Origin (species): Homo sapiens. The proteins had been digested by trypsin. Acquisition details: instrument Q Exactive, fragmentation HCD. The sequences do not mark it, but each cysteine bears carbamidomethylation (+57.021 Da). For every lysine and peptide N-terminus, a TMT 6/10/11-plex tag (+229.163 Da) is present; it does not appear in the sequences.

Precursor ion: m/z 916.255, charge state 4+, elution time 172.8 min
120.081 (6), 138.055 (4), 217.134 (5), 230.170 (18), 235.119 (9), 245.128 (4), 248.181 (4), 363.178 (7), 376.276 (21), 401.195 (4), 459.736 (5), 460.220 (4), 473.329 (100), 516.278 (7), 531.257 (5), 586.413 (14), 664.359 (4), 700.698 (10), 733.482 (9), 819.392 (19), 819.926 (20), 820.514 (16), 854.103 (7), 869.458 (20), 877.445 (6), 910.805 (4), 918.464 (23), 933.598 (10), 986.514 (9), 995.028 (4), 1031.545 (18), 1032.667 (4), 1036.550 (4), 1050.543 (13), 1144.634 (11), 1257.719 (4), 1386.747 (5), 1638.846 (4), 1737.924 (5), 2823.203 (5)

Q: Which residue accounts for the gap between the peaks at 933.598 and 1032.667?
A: For a gap of 99.069, the match is valine (V), with residue mass 99.068.

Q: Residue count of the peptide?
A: Number of residues: 28.

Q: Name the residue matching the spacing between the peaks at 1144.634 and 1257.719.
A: The spacing comes out at 113.085. That corresponds to leucine or isoleucine (L/I), residue mass 113.084.

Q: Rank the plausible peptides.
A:
#1 ETETEVLLLEHDVPHQPFSQAVLSFLPK, probability 0.99

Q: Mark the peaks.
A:
- 120.081: F immonium
- 217.134: int(PF-CO)
- 230.170: cleaved tag
- 235.119: int(PH)
- 245.128: int(PF)
- 363.178: int(PHQ)
- 376.276: y1
- 460.220: int(QPFS)
- 473.329: y2
- 531.257: int(PFSQA)
- 586.413: y3
- 700.698: b16(3+)
- 733.482: y4
- 819.392: b5
- 819.926: b12(2+)
- 820.514: y5
- 869.458: b13(2+)
- 877.445: b21(3+)
- 918.464: b6
- 933.598: y6
- 986.514: b15(2+)
- 1031.545: b7
- 1032.667: y7
- 1050.543: b16(2+)
- 1144.634: b8
- 1257.719: b9
- 1386.747: b10
- 1638.846: b12
- 1737.924: b13